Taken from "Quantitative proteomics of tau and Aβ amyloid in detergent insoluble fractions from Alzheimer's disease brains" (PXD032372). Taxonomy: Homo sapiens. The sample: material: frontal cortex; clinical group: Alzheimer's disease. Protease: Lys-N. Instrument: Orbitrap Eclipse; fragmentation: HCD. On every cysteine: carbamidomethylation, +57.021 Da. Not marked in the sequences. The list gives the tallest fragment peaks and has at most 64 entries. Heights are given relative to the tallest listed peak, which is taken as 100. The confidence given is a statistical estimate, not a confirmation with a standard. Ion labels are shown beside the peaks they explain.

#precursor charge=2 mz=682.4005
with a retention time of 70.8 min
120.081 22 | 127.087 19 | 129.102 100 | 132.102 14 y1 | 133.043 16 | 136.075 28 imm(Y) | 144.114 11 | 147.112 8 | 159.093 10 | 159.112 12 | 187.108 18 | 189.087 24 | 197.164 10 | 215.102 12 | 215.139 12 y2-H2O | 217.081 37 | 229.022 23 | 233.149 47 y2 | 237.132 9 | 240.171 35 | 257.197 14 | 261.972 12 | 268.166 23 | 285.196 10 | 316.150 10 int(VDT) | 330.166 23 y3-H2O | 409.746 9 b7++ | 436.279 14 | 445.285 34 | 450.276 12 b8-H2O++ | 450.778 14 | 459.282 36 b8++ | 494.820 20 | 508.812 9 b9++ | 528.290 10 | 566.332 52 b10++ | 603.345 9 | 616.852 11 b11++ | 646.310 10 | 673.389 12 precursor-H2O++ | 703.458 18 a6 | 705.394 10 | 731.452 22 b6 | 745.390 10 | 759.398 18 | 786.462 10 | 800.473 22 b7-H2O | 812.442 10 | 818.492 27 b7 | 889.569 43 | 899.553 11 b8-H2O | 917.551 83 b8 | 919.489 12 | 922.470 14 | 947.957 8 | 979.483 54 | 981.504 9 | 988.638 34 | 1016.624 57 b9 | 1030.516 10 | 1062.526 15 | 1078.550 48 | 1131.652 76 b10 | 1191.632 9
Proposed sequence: KRLGYISVVDTL
Match confidence: high
Theoretical neutral mass: 1362.7871 Da | Precursor error: -0.5 ppm | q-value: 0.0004 | Protein match: Ankyrin-2 (ANK2, Q01484) | Observed mass: 1362.786 Da | Order not shown by the fragments: K1-I6